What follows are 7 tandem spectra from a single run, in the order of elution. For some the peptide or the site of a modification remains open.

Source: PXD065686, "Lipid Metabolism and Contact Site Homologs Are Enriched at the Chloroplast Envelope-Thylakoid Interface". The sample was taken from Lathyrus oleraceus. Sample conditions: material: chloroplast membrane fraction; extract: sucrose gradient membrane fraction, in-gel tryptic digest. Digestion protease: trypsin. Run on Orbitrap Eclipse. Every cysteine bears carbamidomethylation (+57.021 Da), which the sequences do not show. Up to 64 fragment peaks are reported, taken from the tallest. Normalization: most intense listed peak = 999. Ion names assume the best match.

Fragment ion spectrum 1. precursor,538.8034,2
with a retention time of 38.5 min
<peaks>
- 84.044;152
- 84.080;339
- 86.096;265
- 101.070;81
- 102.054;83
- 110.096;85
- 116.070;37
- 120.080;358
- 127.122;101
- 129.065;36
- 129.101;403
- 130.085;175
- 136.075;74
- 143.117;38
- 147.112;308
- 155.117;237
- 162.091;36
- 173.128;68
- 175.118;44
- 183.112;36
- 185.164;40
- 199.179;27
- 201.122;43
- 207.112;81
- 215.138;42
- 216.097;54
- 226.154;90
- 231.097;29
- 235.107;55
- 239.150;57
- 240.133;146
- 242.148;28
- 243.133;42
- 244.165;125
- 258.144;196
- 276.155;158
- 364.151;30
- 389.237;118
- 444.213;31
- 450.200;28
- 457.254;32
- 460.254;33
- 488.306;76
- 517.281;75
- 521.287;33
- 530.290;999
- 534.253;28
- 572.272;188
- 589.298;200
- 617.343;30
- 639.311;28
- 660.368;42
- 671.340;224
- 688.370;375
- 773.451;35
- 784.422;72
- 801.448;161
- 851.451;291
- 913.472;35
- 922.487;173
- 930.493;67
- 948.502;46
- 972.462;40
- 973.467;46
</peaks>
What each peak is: none
Assignment: not identified

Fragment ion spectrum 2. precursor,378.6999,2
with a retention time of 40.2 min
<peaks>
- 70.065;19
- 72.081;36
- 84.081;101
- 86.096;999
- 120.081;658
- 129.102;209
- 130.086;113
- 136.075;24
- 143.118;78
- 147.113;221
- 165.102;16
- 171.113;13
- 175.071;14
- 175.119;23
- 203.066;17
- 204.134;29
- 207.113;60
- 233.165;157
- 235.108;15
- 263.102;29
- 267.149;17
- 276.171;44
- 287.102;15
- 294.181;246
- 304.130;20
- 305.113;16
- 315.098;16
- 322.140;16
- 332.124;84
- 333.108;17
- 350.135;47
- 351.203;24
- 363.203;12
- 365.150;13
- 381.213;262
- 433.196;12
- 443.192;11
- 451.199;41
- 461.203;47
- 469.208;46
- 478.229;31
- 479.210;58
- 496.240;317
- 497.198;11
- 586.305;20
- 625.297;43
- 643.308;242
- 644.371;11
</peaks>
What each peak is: none
Assignment: no confident match

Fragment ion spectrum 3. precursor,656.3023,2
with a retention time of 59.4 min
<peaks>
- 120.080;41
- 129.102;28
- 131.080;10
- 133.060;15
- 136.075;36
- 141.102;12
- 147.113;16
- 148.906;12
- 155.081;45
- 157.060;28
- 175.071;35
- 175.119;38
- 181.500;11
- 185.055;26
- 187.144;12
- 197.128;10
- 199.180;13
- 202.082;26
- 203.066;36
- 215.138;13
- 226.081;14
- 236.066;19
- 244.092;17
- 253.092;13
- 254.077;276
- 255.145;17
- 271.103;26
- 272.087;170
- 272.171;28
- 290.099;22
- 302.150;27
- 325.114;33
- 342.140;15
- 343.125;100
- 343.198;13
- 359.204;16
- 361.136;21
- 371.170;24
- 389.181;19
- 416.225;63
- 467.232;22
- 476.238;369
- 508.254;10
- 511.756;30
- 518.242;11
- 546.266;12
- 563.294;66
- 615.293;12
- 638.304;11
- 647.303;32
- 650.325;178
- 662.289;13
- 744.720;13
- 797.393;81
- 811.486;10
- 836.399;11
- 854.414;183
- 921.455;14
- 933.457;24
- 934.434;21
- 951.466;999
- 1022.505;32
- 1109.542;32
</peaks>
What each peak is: none
Assignment: not identified

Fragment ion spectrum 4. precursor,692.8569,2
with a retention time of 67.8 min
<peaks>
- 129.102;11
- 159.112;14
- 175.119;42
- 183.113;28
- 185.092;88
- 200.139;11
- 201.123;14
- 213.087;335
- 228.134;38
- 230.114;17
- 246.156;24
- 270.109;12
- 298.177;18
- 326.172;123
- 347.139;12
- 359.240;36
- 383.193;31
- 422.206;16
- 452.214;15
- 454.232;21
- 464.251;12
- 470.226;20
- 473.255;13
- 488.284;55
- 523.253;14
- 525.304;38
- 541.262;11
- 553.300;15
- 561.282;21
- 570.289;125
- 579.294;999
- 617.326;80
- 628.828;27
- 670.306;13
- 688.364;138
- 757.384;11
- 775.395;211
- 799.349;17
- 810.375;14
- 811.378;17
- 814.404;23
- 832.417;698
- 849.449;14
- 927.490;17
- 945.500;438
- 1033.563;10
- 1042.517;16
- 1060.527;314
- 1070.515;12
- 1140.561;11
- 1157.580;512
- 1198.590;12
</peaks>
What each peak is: none
Assignment: none found

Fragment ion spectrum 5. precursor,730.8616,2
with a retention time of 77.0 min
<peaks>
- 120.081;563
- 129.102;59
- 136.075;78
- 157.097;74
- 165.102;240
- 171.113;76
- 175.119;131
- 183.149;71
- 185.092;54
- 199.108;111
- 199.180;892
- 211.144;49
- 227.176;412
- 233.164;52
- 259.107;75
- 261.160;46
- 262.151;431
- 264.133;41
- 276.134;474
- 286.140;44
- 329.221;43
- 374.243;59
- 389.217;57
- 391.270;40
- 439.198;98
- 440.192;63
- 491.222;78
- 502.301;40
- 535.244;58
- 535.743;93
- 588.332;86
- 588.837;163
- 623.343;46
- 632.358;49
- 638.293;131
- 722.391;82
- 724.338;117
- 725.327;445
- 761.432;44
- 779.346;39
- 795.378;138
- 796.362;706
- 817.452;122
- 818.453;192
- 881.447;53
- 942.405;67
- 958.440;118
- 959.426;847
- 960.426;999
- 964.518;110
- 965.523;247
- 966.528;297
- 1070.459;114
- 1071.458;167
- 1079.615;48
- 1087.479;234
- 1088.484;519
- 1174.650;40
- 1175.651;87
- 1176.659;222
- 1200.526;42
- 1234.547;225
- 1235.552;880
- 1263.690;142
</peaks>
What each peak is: none
Assignment: no peptide assigned

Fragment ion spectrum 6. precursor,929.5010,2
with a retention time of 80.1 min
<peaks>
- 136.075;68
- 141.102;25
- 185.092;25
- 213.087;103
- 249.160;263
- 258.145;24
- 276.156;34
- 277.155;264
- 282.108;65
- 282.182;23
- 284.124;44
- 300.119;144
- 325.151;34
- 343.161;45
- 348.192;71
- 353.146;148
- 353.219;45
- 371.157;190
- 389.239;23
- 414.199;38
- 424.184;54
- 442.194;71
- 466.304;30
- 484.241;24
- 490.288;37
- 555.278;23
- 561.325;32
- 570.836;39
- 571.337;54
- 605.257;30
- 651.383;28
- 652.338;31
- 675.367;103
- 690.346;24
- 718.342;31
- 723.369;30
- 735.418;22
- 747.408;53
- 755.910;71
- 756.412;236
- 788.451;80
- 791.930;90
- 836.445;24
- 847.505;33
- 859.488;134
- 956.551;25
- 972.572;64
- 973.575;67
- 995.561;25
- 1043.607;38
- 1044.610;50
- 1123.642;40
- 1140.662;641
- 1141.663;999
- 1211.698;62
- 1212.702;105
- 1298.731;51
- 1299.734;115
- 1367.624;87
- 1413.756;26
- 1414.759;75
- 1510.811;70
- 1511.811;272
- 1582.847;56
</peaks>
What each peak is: none
Assignment: no peptide assigned

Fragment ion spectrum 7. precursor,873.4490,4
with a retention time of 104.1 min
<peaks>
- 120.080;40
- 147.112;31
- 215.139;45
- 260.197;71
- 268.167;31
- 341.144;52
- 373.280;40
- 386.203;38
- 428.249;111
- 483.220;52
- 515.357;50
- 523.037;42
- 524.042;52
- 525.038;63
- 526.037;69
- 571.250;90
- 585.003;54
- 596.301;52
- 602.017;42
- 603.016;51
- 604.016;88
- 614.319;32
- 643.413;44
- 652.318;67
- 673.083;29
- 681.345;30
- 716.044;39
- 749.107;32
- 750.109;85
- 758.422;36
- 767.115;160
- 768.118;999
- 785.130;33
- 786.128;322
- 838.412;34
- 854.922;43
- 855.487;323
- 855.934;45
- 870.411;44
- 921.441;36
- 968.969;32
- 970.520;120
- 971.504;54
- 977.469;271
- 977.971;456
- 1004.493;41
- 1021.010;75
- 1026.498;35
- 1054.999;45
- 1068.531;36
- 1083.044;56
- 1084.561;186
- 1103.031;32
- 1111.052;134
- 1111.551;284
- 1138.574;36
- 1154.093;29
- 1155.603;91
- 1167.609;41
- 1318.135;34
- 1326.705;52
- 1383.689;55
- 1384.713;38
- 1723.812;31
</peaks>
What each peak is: none
Assignment: no reliable match